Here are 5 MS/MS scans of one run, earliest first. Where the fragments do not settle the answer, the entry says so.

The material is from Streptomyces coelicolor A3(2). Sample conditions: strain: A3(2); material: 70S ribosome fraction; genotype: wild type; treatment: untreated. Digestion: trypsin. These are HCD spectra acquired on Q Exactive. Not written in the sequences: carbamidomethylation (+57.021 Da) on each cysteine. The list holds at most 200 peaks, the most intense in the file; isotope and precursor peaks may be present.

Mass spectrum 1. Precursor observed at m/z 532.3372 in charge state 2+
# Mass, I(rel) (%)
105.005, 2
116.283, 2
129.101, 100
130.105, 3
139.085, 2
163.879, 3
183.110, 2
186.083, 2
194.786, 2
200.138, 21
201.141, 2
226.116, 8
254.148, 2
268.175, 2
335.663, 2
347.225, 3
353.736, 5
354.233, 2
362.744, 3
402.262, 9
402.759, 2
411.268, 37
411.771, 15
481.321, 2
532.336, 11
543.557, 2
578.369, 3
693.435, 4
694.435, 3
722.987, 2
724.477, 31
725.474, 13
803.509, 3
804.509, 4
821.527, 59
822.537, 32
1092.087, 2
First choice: KVVVHVQVR (45%)
What each peak is: 532.336 precursor++

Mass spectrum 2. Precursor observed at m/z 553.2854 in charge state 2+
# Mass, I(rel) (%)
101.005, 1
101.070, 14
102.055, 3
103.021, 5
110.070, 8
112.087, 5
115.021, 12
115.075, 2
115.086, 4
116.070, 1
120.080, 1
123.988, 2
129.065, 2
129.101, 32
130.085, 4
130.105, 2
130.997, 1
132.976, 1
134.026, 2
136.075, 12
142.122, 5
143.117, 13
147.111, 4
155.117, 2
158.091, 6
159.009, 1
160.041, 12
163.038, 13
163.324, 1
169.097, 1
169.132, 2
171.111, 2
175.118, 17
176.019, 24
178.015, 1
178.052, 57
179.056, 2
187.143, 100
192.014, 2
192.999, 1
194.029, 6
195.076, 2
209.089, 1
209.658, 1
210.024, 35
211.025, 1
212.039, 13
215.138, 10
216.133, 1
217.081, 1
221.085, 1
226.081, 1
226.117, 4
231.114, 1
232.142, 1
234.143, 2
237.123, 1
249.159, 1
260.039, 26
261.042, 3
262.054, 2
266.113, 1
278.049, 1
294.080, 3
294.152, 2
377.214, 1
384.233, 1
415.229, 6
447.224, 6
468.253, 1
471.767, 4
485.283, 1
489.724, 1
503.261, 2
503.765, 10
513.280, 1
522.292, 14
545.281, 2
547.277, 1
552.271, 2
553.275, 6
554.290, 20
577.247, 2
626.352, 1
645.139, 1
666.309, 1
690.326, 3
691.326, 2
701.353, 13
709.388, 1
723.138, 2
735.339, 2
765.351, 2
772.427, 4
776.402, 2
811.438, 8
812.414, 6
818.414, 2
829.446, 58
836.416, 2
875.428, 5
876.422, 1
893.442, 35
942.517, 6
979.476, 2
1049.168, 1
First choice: unidentified

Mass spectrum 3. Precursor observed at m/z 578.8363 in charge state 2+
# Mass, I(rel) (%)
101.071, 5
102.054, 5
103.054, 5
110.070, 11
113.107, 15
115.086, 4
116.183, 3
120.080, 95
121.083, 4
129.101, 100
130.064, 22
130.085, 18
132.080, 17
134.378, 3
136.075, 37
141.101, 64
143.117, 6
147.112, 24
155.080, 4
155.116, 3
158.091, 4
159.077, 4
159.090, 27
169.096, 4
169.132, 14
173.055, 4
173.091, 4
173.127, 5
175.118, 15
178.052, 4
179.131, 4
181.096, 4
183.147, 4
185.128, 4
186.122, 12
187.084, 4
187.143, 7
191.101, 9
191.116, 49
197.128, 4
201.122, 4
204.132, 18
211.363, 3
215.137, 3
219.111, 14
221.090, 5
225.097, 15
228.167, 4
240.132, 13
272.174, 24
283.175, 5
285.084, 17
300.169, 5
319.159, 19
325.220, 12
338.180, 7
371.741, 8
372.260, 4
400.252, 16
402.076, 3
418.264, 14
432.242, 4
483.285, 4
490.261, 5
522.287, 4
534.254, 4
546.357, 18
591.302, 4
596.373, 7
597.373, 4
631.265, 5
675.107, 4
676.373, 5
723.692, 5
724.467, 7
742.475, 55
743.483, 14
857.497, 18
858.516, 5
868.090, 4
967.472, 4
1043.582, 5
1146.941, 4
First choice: IWDPVKGTIK (95%)
Modified residues: none
Calculated mass: 1155.6652 Da
Precursor error: -6.2 ppm
Cleavages seen: 6 of 9
What each peak is: 147.112 y1+ +K, 418.264 y4+ +GTI, 546.357 y5+ +K, 742.475 y7+ +PV, 371.741 y7++, 857.497 y8+ +D, 1043.582 y9+ +W, 522.287 y9++, 300.169 b2+ +IW, 129.101 y1-H2O+, 130.085 y1-NH3+, 400.252 y4-H2O+, 724.467 y7-H2O+, 272.174 a2+, 325.220 int PVK, 483.285 int PVKGT, 596.373 int PVKGTI, 159.090 immonium W, 597.373 int PVKGTI iso1, 743.483 y7+ iso1

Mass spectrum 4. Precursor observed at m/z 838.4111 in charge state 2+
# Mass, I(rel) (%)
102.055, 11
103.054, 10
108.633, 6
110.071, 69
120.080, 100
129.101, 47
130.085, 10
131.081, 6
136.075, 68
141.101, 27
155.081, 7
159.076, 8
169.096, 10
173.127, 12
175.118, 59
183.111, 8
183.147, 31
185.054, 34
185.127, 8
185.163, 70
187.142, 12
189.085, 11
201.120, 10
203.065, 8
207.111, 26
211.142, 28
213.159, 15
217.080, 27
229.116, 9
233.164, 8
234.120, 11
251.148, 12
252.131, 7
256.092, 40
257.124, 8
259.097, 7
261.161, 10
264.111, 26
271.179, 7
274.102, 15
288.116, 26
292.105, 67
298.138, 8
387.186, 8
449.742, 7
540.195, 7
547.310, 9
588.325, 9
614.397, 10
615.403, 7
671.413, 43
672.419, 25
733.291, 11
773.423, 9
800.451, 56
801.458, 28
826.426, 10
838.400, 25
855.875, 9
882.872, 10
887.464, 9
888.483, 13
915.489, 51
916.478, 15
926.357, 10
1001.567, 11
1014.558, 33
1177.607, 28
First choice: unassigned

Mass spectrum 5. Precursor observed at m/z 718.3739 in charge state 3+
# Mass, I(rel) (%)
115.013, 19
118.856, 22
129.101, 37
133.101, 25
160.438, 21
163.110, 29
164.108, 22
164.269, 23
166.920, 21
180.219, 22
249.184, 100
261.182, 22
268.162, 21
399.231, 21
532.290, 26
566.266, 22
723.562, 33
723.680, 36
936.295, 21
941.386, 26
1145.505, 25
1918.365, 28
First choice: none found